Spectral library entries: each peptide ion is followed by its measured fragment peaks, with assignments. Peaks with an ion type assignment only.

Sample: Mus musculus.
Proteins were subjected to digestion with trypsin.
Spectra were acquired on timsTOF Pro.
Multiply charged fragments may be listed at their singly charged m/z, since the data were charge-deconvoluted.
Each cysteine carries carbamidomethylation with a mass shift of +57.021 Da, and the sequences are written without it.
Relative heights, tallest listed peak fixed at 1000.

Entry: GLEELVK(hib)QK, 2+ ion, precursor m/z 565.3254
959.543(1000) y7
701.456(819) y5
830.498(787) y6
588.373(709) y4
489.305(588) y3
941.536(358) y7-18
542.284(248) b5
641.356(201) b6
429.199(158) b4
812.486(120) y6-18
480.273(100) y7(2+)
855.483(95) b7
514.285(87) a5
571.340(69) y4-17
536.819(54) y8(2+)
275.171(52) y2
259.094(46) internal-EE
570.361(43) y4-18
613.356(41) a6
Reliability: very likely

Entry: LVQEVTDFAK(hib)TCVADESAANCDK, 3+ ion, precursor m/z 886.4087
1080.423(1000) y10
1009.388(733) y9
765.318(716) y7
678.288(562) y6
1217.647(557) b10
569.329(543) b5
1003.509(482) b9
607.249(466) y5
1318.689(404) b11
932.470(356) b8
536.214(354) y4
894.359(350) y8
1440.576(346) y13
1179.493(269) y11
1654.710(263) y14
670.375(225) b6
1300.684(205) b11-18
785.403(179) b7
1460.712(158) b12-18
1478.720(152) b12
2032.944(136) b18-18
936.909(124) y16(2+)
422.173(101) y3
880.405(97) precursor-18(3+)
590.252(96) y11(2+)
Reliability: very likely